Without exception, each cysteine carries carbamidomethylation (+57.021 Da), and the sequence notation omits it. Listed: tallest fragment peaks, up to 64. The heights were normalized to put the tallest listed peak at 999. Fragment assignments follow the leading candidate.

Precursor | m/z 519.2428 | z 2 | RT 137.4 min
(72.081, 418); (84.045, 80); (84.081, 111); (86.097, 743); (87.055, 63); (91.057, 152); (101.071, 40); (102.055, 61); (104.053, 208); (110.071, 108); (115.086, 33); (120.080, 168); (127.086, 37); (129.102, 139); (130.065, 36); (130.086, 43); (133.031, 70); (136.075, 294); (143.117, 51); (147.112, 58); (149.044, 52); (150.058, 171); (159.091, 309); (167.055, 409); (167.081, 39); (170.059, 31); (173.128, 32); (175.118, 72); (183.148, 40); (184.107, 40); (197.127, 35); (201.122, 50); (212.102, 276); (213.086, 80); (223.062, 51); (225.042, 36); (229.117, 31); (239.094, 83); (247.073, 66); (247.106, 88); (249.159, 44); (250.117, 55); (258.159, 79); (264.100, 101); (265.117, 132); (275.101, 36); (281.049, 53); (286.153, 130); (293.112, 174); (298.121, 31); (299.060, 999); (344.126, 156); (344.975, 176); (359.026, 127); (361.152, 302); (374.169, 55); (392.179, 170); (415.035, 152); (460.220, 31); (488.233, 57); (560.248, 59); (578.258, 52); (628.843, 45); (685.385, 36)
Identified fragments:
y1 +M	150.058
y2 +N	264.100
y3 +P	361.152
y4 +V	460.220
b2 +EY	293.112
b3 +V	392.179
b4 +W	578.258
y2-NH3	247.073
y3-NH3	344.126
b2-H2O	275.101
b3-H2O	374.169
b4-H2O	560.248
a1	102.055
a2	265.117
imm. V	72.081
imm. E-H2O	84.045
imm. N	87.055
imm. M	104.053
imm. Y	136.075
imm. W	159.091
Call: EYVWVPNM (confidence 0.99)
Mods: none
Formula: C49H68N10O13S
Theoretical neutral mass: 1036.4688 Da
Share of listed intensity explained: 36%
Backbone bonds with an ion: 6 of 7
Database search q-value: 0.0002
From protein: Beta-2-microglobulin (LOC115595308, A0A671TNM3)
Location: 109-116
Measured neutral mass: 1036.471 Da

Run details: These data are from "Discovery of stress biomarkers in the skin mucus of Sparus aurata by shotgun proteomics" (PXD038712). The sample is from Sparus aurata. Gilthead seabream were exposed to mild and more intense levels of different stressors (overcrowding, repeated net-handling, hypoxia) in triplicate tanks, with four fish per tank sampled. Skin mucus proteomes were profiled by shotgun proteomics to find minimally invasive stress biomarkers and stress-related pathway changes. Conditions of this sample: material: skin mucus; treatment: hypoxia. Proteins were digested with trypsin. Instrument for these spectra: Q Exactive.